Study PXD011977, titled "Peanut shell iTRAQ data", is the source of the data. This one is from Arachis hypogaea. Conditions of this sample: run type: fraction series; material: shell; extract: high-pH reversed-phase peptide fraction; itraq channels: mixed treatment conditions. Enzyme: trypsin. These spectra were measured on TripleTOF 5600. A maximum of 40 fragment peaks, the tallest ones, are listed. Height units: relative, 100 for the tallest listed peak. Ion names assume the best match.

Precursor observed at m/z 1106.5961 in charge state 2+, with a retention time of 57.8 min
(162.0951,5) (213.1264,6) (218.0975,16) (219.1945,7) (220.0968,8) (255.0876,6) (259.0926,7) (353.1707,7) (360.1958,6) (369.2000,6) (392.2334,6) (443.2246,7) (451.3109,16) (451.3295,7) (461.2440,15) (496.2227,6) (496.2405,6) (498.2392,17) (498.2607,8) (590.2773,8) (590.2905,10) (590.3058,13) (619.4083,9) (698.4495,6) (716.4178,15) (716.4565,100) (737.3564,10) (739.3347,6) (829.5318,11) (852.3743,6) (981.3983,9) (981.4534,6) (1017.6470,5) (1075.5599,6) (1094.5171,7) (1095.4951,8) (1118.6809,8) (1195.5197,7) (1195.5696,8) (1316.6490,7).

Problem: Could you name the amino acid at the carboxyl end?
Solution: K = lysine.

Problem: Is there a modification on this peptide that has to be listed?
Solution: Yes. Modification(s): acetylation on the N-terminus and an iTRAQ 8-plex tag on K17.

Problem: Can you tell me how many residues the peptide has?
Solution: A total of 17 residues.

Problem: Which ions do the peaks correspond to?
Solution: 451.3109 y1 +K[+304.2054], 619.4083 y3 +PA, 716.4565 y4 +P, 829.5318 y5 +L, 1017.6470 y7 +ST, 1118.6809 y8 +T, 213.1264 b2 +[+42.0106]-AV, 360.1958 b3 +F, 461.2440 b4 +T, 737.3564 b6 +FE, 852.3743 b7 +D, 1094.5171 b9 +EI, 1195.5696 b10 +T, 443.2246 b4-H2O, 590.2905 b5-H2O

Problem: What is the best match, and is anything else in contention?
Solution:
1. [+42.0106]-AVFTFEDEITSTLPPAK[+304.2054] [99%]

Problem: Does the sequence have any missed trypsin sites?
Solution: No.